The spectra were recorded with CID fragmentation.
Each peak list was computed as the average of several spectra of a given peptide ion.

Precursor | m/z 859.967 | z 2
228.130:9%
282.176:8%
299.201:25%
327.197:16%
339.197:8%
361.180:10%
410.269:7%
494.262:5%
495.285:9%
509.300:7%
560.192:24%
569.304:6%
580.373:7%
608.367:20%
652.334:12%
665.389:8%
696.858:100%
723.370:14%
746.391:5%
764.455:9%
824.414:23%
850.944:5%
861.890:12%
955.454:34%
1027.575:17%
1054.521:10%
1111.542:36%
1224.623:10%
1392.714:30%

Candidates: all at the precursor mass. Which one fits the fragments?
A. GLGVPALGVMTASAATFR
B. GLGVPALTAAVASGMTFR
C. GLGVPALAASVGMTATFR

Selected: A, GLGVPALGVMTASAATFR. Counting the matched b and y ions gives 17 for A, 9 for B and 10 for C.

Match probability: 99%
Fragment matches: 494.26 -> y4, 652.33 -> y6, 723.37 -> y7, 824.41 -> y8, 955.45 -> y9, 1054.52 -> y10, 1111.54 -> y11, 1224.62 -> y12, 1392.71 -> y14, 696.86 -> y14^2, 746.39 -> y15^2, 228.13 -> b3, 327.20 -> b4, 495.29 -> b6, 608.37 -> b7, 665.39 -> b8, 764.46 -> b9, 299.20 -> a4, 580.37 -> a7, 850.94 -> parent-H2O^2, 282.18 -> PAL internal, 339.20 -> PALG internal, 569.30 -> PALGVM internal